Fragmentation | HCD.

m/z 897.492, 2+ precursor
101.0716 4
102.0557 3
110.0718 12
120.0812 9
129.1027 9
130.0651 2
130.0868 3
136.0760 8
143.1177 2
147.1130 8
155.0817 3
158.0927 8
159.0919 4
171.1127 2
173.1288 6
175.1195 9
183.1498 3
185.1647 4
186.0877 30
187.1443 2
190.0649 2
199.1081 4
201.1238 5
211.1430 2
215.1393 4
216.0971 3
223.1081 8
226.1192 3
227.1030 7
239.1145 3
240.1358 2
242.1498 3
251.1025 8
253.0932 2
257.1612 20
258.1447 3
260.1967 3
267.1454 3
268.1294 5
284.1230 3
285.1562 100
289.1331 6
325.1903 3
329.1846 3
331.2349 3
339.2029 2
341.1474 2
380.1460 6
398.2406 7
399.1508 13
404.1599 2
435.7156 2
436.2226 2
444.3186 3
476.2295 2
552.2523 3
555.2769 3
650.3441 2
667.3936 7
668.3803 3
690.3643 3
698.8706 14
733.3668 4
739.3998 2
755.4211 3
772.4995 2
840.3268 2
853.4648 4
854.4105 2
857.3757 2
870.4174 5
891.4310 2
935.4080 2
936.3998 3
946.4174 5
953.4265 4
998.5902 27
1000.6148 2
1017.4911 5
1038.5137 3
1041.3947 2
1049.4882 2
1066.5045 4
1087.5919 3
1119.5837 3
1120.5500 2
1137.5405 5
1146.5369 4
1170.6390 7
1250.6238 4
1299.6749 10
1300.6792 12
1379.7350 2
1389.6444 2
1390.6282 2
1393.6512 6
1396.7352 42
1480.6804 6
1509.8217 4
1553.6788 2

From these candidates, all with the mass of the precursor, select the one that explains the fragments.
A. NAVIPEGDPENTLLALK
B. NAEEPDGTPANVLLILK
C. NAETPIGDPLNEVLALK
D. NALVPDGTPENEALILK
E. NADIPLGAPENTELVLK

Choose A, NAVIPEGDPENTLLALK.

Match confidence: 90%
Fragment matches: 147.1130 y(1), 260.1967 y(2), 331.2349 y(3), 444.3186 y(4), 772.4995 y(7), 998.5902 y(9), 1170.6390 y(11), 1299.6749 y(12), 650.3441 y(12)^2, 1396.7352 y(13), 698.8706 y(13)^2, 1509.8217 y(14), 186.0877 b(2), 285.1562 b(3), 398.2406 b(4), 129.1027 y(1)-18, 130.0868 y(1)-17, 690.3643 y(13)-17^2, 267.1454 b(3)-18, 268.1294 b(3)-17, 158.0927 a(2), 257.1612 a(3), 143.1177 internal-AV-28, 171.1127 internal-AV, 183.1498 internal-IP-28, 187.1443 internal-TL-28, 199.1081 internal-PE-28, 211.1430 internal-IP, 215.1393 internal-TL, 216.0971 internal-NT, 227.1030 internal-PE, 284.1230 internal-PEG, 329.1846 internal-NTL, 341.1474 internal-PEN, 399.1508 internal-PEGD, 555.2769 internal-PENTL, 102.0557 imm. E, 1300.6792 y(12) isotope